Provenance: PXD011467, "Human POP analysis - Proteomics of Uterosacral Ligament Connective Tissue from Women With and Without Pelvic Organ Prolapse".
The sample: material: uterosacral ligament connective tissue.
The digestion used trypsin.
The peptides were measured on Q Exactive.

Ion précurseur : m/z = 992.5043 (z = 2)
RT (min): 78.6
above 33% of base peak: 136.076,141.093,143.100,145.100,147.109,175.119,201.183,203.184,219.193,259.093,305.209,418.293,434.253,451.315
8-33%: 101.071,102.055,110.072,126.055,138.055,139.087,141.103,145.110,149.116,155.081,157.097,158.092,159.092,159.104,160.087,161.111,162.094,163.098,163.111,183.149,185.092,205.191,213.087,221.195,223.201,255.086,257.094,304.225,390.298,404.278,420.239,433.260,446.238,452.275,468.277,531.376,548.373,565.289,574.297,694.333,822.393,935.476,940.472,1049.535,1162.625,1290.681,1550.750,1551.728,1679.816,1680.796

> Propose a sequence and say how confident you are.
#1 [+304.2054]-Q[+0.9840]MEQISQFLQAAER: 99%

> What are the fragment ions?
* 434.253 = b1
* 175.119 = y1
* 305.209 = tag ion
* 694.333 = b3
* 1049.535 = y9
* 822.393 = b4
* 565.289 = b2
* 1550.750 = y13
* 101.071 = Q immonium
* 102.055 = E immonium
* 1162.625 = y10
* 446.238 = y4
* 158.092 = y1-17
* 935.476 = b5
* 1290.681 = y11
* 574.297 = y5

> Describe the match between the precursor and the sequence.
Taking 992.5092 as the calculated m/z, the error equals -4.9 ppm.

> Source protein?
Transgelin-2 (TAGLN2, P37802), residues 89 to 102.

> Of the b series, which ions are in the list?
b1, b2, b3, b4 and b5.